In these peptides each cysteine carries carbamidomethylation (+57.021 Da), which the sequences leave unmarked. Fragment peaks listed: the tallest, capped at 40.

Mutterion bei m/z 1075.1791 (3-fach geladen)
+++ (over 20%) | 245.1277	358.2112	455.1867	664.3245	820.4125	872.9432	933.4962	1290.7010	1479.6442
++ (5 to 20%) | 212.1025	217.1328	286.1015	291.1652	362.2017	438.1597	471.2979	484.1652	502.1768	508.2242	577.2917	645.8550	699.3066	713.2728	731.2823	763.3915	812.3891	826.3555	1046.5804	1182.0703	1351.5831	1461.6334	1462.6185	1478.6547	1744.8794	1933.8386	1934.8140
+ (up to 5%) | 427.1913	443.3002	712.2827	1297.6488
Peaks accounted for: 291.1652 [y(3)+], 362.2017 [y(4)+], 577.2917 [y(7)+], 664.3245 [y(8)+], 763.3915 [y(9)+], 820.4125 [y(10)+], 933.4962 [y(11)+], 1046.5804 [y(12)+], 1290.7010 [y(14)+], 645.8550 [y(14)++], 1744.8794 [y(19)+], 872.9432 [y(19)++], 1297.6488 [y(26)++], 286.1015 [b(3)+], 502.1768 [b(5)+], 731.2823 [b(7)+], 1351.5831 [b(12)+], 1479.6442 [b(13)+], 1182.0703 [y(24)-NH3++], 484.1652 [b(5)-H2O+], 713.2728 [b(7)-H2O+], 826.3555 [b(8)-H2O+], 1461.6334 [b(13)-H2O+], 1462.6185 [b(13)-NH3+], 212.1025 [internal-PN], 217.1328 [internal-PF-CO], 245.1277 [internal-PF], 358.2112 [internal-PFL], 455.1867 [internal-PNGGE], 471.2979 [internal-PFLI], 508.2242 [internal-QNHQ]
Putative IDs:
1. [Acetyl]-AGDSEQTLQNHQQPNGGEPFLIGVSGGTASGK	90%
Modifications: acetylation on the N-terminus; Chemical formula: C135H211N41O51; Theoretical neutral mass: 3222.5178 Da; Error: -0.7 ppm; Explained intensity: 91%; Neutral mass: 3222.515 Da; Stretches of unproven order: A1-D3, S4-E5, L8-Q12, P14-E18, P19-F20, G26-T28, S30-K32

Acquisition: In terms of species, the sample is from Homo sapiens. Protein digestion was performed with trypsin. Fragmentation was carried out by HCD.